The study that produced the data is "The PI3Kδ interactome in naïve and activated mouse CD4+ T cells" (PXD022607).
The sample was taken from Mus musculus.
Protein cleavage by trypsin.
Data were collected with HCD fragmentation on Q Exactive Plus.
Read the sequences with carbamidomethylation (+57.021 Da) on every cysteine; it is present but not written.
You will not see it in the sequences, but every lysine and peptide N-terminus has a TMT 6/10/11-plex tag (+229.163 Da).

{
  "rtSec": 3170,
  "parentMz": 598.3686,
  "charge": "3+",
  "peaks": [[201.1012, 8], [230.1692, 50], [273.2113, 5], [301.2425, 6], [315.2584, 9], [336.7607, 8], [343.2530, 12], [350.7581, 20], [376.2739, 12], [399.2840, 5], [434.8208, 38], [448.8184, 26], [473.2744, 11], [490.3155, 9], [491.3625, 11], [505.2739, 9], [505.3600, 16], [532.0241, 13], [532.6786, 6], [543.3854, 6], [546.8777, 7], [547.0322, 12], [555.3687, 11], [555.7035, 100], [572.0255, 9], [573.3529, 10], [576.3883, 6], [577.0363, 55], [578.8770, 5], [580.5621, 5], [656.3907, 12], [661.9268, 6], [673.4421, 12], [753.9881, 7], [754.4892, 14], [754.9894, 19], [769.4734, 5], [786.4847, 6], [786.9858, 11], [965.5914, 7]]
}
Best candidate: IKPVLM[+15.9949]M[+15.9949]NK (very high, 99%)
Modifications: oxidation on M6 and oxidation on M7 | Formula: C72[13C]12H148N15[15N]3O19S2 | Calculated mass: 1792.0923 Da | Precursor mass error: -4.7 ppm | Protein's organism: Mus musculus | Order taken from the database: none
Peak labels:
precursor-CH4SO+++ 577.0363
intact tag 230.1692
b4++ 448.8184
b2++ 350.7581
b5++ 505.3600
b1+ 343.2530
y1+ 376.2739
y3-CH4SO+ 573.3529
a1+ 315.2584
y2+ 490.3155
b6++ 578.8770
b3++ 399.2840